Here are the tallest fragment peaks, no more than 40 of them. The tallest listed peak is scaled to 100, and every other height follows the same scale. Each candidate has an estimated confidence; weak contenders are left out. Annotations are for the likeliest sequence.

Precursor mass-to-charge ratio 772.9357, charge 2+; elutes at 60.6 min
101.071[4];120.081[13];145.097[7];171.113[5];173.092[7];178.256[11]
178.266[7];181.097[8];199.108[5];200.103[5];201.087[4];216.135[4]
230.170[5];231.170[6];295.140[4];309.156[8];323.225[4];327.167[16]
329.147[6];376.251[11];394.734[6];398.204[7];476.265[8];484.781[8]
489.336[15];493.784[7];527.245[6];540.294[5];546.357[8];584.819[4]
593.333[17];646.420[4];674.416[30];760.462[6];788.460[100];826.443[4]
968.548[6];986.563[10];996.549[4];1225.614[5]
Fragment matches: {"immonium Q": 101.071, "int LG": 171.113, "int AE-CO": 173.092, "int PT-H2O": 181.097, "int PT": 199.108, "int QA": 200.103, "int AE": 201.087, "y2": 231.170, "int PTQ-H2O": 309.156, "int PTQ": 327.167, "int QAE": 329.147, "b1": 376.251, "int PTQA": 398.204, "b2": 489.336, "int PTQAE": 527.245, "b3": 546.357, "a4": 646.420, "b4": 674.416, "a5": 760.462, "b5": 788.460, "b7-H2O": 968.548, "b7": 986.563}
ID: [TMTpro]-ALGQNPTQAEVL
Probability correct: 99%
Molecular formula: C61[13C]7H114N16[15N]2O22
Theoretical neutral mass: 1543.8531 Da
Error: +2.4 ppm
Explained intensity: 69%
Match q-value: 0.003
Protein match: Myosin light chain 3 (Myl3, P09542)
Taxon: Mus musculus
Observed mass: 1543.857 Da
Specificity: one end was not made by the enzyme
Stretches of unproven order: P6-T7, Q8-E10, V11-L12

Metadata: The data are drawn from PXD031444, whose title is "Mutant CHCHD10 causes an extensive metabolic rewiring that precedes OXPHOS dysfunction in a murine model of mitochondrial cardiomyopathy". The sample was prepared from Mus musculus. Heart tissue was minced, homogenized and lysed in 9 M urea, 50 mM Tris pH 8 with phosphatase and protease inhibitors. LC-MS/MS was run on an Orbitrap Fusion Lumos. Experimental condition: material: heart. Enzyme: trypsin. The instrument in this experiment was Orbitrap Fusion Lumos; ions were fragmented by HCD.